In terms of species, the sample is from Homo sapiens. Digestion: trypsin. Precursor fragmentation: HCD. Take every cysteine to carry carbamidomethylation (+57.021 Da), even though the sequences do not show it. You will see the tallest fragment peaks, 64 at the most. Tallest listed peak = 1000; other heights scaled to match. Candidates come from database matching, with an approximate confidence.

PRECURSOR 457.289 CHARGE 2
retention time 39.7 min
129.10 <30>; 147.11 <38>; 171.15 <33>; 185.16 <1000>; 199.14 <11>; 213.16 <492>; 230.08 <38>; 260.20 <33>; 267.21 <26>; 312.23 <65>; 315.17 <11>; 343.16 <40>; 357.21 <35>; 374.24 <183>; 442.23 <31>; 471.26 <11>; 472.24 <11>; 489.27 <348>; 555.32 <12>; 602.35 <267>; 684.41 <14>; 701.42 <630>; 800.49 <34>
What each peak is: 129.10 = y(1)-H2O, 147.11 = y(1), 171.15 = internal VV-CO, 185.16 = a(2), 199.14 = internal VV, 213.16 = b(2), 230.08 = internal N[+0.9840]N, 260.20 = y(2), 312.23 = b(3), 343.16 = internal LN[+0.9840]N, 357.21 = y(3)-NH3, 374.24 = y(3), 442.23 = internal VLN[+0.9840]N, 471.26 = y(4)-H2O, 472.24 = y(4)-NH3, 489.27 = y(4), 602.35 = y(5), 701.42 = y(6), 800.49 = y(7)
ID: LVVLN[+0.9840]NLK
Estimated confidence: 0.98
Also possible: none
Mods: deamidation on N5
Share of listed intensity explained: 98%
Bond coverage: 7 of 7
Taxon: Homo sapiens
Observed mass: 912.563 Da
Stretches of unproven order: none